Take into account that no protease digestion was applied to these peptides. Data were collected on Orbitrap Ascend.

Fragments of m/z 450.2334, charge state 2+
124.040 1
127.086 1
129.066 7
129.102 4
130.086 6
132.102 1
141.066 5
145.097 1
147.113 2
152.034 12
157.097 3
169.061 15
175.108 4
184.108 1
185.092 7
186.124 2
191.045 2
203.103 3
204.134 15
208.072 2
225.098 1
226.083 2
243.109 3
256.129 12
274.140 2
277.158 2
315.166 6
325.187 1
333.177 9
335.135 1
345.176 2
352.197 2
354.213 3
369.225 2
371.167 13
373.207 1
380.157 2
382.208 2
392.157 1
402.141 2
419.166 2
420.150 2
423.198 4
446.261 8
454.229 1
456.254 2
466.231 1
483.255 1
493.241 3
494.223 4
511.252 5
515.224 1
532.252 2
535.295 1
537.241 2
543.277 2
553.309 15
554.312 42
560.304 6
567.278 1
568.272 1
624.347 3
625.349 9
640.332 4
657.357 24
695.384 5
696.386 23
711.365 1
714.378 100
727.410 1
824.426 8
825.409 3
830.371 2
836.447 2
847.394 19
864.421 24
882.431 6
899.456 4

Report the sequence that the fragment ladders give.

For the precursor at m/z 450.2334 in charge state 2+, the neutral mass is 898.452 Da.

y ladder as read from the C-terminus, with water plus a proton (19.018) as the base:
y1 147.113: +128.095 = K
y2 204.134: +57.021 = G
y3 333.177: +129.043 = E
y4 446.261: +113.084 = L/I
y5 560.304: +114.043 = N
y6 657.357: +97.053 = P
y7 714.378: +57.021 = G
From the last y ion to the whole peptide (MH+): 185.08 = perhaps A + N, or G + Q (order unknown)

Combined: {185.08}GPNLEGK. These steps give only the mass of each gap. Each L may be isoleucine.

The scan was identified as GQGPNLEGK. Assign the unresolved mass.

185.08 = GQ (calculated 185.080)
Peptide mass: 898.451 Da (calculated).

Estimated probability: 0.99
Fragment assignments: y7 at 714.38, y6 at 657.36, b2-17 at 169.06, y2 at 204.13, y3 at 333.18, y4 at 446.26, y8-18 at 824.43, y3-18 at 315.17, y5 at 560.30, y1-17 at 130.09, internal PNLEG at 511.25, y1-18 at 129.10, y6-17 at 640.33, precursor at 899.46, y8-17 at 825.41, b3 at 243.11, internal GPNL at 382.21, y2-18 at 186.12, y1 at 147.11, b3-17 at 226.08, y5-17 at 543.28, internal PNL at 325.19, internal PNLE at 454.23, b3-18 at 225.10
Further peaks fit a co-eluting peptide: TTAAPSPPR, charge 2, m/z 449.24; its peaks: b2 at 203.10, b3 at 274.14, b4 at 345.18, y3 at 369.23, y4 at 456.25, y5 at 553.31, y6 at 624.35, y7 at 695.38